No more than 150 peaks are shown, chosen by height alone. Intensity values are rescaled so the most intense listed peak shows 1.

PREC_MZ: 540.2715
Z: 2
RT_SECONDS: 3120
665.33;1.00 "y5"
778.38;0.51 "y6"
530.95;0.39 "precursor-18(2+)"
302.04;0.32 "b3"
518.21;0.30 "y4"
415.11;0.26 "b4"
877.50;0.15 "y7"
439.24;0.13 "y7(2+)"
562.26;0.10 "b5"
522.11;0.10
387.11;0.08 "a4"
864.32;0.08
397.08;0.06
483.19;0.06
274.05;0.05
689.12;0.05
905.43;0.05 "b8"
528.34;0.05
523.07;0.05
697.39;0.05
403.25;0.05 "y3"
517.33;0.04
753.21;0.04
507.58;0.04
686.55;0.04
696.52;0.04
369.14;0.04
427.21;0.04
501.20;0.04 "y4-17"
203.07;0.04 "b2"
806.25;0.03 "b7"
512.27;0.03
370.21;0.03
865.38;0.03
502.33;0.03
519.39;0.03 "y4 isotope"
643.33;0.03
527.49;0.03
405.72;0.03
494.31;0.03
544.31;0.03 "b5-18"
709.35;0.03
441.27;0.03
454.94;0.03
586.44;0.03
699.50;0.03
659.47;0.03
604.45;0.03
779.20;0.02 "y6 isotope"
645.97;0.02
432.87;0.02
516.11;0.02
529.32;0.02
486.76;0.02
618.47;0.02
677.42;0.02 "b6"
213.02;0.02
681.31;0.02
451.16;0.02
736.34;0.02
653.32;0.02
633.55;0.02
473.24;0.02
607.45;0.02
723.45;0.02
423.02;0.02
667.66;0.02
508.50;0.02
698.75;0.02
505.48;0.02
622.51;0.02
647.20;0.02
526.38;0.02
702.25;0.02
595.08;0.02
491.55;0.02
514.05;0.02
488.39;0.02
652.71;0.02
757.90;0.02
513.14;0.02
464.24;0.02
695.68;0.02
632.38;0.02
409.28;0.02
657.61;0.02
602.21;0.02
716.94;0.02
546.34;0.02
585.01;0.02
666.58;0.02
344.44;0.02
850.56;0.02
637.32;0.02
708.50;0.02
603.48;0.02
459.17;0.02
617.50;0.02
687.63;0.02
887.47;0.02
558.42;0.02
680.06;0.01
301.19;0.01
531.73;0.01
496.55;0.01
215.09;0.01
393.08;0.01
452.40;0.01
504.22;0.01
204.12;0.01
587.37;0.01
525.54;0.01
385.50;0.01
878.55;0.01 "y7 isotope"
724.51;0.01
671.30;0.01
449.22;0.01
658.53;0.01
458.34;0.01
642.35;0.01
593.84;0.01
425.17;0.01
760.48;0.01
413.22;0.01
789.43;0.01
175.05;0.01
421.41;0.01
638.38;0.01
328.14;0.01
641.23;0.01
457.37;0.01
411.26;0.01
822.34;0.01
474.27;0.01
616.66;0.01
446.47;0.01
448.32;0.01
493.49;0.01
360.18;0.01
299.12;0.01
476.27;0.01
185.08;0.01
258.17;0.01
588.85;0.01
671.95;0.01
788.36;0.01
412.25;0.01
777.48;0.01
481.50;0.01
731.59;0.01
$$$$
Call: SDVIFDEVR (99%)
Share of listed intensity explained: 56%
Bond coverage: 7 of 8
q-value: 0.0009
Residues whose order the peaks leave open: S1-D2

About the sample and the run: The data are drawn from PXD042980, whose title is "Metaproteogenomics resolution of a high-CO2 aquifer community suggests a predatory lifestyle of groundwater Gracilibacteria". Recorded for this sample: organism: groundwater microbial community; material: filtered groundwater biomass; setting: high-CO2 cold-water geyser groundwater; extract: SDS protein extract, in-gel tryptic digest. The sample was digested using trypsin. The measurements used LTQ Orbitrap Elite as the mass spectrometer and CID for fragmentation. Expect fragment mass errors of up to 0.5 m/z.